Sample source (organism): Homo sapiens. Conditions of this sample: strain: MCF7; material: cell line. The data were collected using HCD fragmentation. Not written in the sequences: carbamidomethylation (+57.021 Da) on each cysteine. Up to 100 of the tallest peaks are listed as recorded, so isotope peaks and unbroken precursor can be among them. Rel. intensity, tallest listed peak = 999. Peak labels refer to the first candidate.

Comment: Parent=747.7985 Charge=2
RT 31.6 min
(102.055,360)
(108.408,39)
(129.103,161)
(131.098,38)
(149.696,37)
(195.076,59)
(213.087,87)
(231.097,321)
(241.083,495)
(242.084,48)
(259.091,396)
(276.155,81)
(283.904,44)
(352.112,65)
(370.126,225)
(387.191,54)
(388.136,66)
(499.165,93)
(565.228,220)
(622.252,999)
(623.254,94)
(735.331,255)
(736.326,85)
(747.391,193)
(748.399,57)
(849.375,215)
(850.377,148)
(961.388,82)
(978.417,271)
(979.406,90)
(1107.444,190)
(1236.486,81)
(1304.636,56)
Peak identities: 102.055 = a1; 129.103 = y1-18; 231.097 = a2; 241.083 = b2-18; 242.084 = b2-18 isotope; 259.091 = b2; 276.155 = y2; 370.126 = b3-18; 387.191 = y3-18; 388.136 = b3; 499.165 = b4-18; 565.228 = y4; 622.252 = y5; 623.254 = y5 isotope; 735.331 = y6; 849.375 = y7; 850.377 = y7 isotope; 961.388 = y8-17; 978.417 = y8
Matches:
1) EEEEENIGCEEK (prob. 99%)
Elemental formula: C58H91N15O29S | Calculated monoisotopic mass: 1493.5828 Da | Bonds covered: 8 of 11 | From protein: Golgi resident protein GCP60 (ACBD3, Q9H3P7) | Residues: 455-466 | Protein's organism: Homo sapiens